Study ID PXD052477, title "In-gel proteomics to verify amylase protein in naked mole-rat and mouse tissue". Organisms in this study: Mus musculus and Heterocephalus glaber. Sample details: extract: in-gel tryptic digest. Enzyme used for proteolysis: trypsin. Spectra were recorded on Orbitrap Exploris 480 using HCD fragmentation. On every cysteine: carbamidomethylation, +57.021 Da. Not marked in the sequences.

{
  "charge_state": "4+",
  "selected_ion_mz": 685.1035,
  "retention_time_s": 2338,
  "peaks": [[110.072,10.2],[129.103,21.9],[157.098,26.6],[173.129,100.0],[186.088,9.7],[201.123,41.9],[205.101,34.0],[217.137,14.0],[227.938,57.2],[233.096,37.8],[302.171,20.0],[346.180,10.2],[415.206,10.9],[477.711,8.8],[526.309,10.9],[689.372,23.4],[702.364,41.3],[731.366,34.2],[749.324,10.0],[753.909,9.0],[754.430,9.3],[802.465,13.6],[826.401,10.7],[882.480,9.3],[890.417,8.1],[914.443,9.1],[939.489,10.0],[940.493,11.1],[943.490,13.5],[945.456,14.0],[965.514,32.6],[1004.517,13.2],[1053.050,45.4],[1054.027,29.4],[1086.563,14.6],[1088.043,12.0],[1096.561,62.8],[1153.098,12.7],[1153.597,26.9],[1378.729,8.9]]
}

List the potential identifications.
{"TVTMISPEDEQKGEKVYLYTHLR": 0.99}

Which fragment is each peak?
526.309 is y4; 689.372 is y5; 802.465 is y6; 965.514 is y7; 1378.729 is y11; 882.480 is y14++; 1004.517 is y16++; 1053.050 is y17++; 702.364 is y17+++; 1096.561 is y18++; 731.366 is y18+++; 1153.098 is y19++; 201.123 is b2; 302.171 is b3; 1088.043 is y18-NH3++; 415.206 is b4-H2O; 173.129 is a2; 205.101 is internal-TM-CO; 233.096 is internal-TM; 346.180 is internal-TMI; 110.072 is imm. H; 1153.597 is y19++ isotope

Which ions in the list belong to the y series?
y4, y5, y6, y7, y11, y14, y16, y17, y18 and y19.

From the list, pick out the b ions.
b2 and b3.

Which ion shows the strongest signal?
At m/z 173.129: a2, corresponding to the first 2 residues (TV), charge 1+, minus CO.